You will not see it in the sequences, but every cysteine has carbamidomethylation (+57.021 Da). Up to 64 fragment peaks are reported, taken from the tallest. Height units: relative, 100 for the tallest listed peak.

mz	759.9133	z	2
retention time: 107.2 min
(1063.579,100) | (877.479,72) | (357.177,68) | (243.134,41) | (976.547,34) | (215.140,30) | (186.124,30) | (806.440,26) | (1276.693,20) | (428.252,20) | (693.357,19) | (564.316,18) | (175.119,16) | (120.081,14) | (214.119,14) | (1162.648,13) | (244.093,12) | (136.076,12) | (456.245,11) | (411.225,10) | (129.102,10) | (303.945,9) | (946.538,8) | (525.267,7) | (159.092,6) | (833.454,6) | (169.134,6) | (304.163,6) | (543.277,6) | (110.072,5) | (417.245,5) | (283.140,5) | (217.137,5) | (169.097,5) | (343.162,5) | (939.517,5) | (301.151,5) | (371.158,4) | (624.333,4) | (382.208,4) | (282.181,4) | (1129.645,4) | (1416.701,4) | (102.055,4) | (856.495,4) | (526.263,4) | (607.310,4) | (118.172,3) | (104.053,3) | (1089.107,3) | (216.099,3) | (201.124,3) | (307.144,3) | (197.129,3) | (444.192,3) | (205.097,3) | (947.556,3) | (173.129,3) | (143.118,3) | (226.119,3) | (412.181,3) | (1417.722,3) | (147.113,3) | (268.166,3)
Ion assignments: 175.12 (y1); 304.16 (y2); 417.25 (y3); 564.32 (y4); 693.36 (y5); 806.44 (y6); 877.48 (y7); 976.55 (y8); 1063.58 (y9); 1162.65 (y10); 1276.69 (y11); 243.13 (b2); 357.18 (b3); 456.25 (b4); 543.28 (b5); 525.27 (b5-H2O); 624.33 (b6-H2O); 215.14 (a2); 428.25 (a4); 186.12 (int NV-CO); 214.12 (int NV); 216.10 (int EN-CO); 244.09 (int EN); 283.14 (int NVS-H2O); 301.15 (int NVS); 343.16 (int ENV); 102.06 (imm(E)); 120.08 (imm(F))
Top hit: LENVSVALEFLER 99%
Theoretical neutral mass: 1517.8090 Da
Error: +2.0 ppm
Matched intensity: 79%
Bonds covered: 11 of 12
Protein match: Filamin-C (Flnc, Q8VHX6)
Organism: Mus musculus

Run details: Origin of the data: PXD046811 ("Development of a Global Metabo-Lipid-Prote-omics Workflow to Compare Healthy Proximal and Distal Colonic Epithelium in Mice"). In terms of species, the sample is from Mus musculus. Conditions of this sample: genotype: wild type; health: healthy. Proteolytic enzyme: trypsin. Instrument used: Q Exactive HF-X. Fragmentation used: HCD.